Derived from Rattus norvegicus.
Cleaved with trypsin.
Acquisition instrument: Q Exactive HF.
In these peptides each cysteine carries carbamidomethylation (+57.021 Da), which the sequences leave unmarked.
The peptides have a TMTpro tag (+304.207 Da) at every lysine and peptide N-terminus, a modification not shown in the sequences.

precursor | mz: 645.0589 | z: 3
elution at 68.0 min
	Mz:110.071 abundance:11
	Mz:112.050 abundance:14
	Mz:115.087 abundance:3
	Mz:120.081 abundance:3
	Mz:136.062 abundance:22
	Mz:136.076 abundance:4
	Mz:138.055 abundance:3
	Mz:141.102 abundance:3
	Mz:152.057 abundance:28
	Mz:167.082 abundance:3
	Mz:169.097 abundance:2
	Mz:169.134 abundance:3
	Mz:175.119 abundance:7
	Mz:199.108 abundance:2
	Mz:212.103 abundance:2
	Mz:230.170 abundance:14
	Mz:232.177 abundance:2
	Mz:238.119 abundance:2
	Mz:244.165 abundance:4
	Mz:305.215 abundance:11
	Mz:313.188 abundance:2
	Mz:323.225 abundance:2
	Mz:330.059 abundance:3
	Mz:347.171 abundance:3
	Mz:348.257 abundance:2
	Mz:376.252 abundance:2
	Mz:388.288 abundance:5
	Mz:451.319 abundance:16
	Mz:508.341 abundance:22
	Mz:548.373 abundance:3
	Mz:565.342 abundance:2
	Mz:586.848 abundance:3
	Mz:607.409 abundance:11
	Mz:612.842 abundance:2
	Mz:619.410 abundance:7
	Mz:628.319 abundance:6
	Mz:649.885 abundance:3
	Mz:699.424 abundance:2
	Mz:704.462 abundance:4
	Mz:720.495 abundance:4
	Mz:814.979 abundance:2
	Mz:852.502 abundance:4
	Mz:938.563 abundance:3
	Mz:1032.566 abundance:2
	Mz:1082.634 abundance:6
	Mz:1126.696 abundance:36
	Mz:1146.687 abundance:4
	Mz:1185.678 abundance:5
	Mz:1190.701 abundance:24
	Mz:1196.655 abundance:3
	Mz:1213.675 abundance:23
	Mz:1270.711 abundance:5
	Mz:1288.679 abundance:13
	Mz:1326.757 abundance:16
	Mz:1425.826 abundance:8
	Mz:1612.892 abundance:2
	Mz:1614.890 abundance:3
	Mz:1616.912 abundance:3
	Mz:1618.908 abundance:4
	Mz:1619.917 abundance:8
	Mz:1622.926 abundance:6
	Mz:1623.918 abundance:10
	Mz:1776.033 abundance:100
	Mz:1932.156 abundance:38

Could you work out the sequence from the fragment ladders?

A neutral mass of 1932.155 Da follows from the precursor at m/z 645.0589 with charge 3+.

y ions read from the C-terminal end; the starting point is water plus a proton (19.018):
y1 451.319: +432.301 = K(+304.21)
y2 508.341: +57.022 = G
y3 607.409: +99.068 = V
y4 720.495: +113.086 = L/I
y6 938.563: +218.068 = possibly A + M(+15.99), or M + S (order not shown)
y8 1196.655: +258.092 = perhaps E + E
From the end of the y ladder to the whole peptide (MH+): 736.51 = K(+304.21) with the terminal +304.21

Starting from a proton (1.007), the b series reads from the N-terminus:
b 1082.634: +1081.627 = a stretch that the mass alone does not identify
b 1213.675: +131.041 = M
b 1326.757: +113.082 = L/I
b 1425.826: +99.069 = V
MH+ minus water minus the last b ion: 489.33 = possibly G + K(+304.21) (order not shown)

Across the two ladders, b 1082.634 to the complement of y 938.563: 87.03 = S

These singly charged ions give only part of the sequence: K[gap 258.092]SMLVGK. Any L could be I.

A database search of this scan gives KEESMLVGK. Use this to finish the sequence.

258.092 Da is EE, whose residues add up to 258.085.
The whole peptide comes to 1932.154 Da, against 1932.155 measured.

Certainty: confident
Peak labels: 305.215 tag ion; 451.319 y1; 508.341 y2; 607.409 y3; 720.495 y4; 938.563 y6; 1082.634 b4; 1185.678 a5; 1196.655 y8; 1213.675 b5; 1326.757 b6; 1425.826 b7